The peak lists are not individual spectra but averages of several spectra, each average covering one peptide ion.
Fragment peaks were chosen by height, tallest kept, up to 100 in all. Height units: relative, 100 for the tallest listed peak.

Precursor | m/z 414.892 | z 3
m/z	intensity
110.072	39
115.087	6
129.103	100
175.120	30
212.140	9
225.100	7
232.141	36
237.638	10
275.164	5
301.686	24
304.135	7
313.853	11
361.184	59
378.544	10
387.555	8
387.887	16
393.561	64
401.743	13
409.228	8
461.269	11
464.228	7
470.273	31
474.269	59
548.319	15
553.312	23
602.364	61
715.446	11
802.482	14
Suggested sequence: M(+15.99)GVHSLKIEGR
Conf.: 99%
Intensity explained: 73%
Bond coverage: 9 of 10
From protein: tRNA hydroxylation protein P (trhP, P76403)
Protein's organism: Escherichia coli
Assigned peaks:
ion	m/z
y1 +R	175.12
y2 +G	232.14
y3 +E	361.18
y4 +I	474.27
y4^2	237.64
y5 +K	602.36
y5^2	301.69
y6 +L	715.45
y7 +S	802.48
y7^2	401.74
y8^2 +H	470.27
y8^3	313.85
y10^2 +GV	548.32
b3 +M(+15.99)GV	304.14
y8-H2O^2	461.27
b5-CH4SO	464.23
p-CH4SO^3	393.56
int(HS)	225.10
imm H	110.07

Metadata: The sample was taken from Escherichia coli. Tandem mass spectra were obtained by HCD.